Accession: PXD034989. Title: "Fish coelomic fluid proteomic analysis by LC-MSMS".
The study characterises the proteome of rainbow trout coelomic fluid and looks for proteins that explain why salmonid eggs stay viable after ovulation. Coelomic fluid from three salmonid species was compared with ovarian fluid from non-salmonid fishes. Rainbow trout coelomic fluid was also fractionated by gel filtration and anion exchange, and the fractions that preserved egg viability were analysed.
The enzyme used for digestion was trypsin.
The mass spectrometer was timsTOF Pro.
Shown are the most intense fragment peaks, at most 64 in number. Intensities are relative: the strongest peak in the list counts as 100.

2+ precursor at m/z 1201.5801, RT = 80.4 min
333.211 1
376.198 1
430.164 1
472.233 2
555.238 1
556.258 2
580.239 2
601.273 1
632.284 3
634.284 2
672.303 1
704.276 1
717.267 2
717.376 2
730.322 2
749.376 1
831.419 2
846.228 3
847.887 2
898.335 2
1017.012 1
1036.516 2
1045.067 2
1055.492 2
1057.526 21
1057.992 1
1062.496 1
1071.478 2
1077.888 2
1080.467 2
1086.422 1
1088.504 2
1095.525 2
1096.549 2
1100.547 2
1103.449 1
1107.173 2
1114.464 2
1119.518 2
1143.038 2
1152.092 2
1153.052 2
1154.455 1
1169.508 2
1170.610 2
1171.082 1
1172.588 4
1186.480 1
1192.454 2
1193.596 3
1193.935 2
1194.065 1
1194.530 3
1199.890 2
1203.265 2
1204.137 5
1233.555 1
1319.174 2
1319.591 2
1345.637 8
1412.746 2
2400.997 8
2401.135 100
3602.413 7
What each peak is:
- b5, 472.233
- b6, 601.273
- y7, 717.376
- b7, 730.322
- y8, 831.419
- y10, 1057.526
- y11, 1170.610
- b12, 1345.637
Peptide call: GEALTEEM(ox)NIQLPENVIDGSAR [probable, 90%]
Chemical formula: C99H164N28O39S
Bonds covered: 7 of 21
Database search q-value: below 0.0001
Precursor neutral mass: 2401.146 Da
Residues the ladder does not order: G1-T5, M8-Q11, P13-E14, V16-R22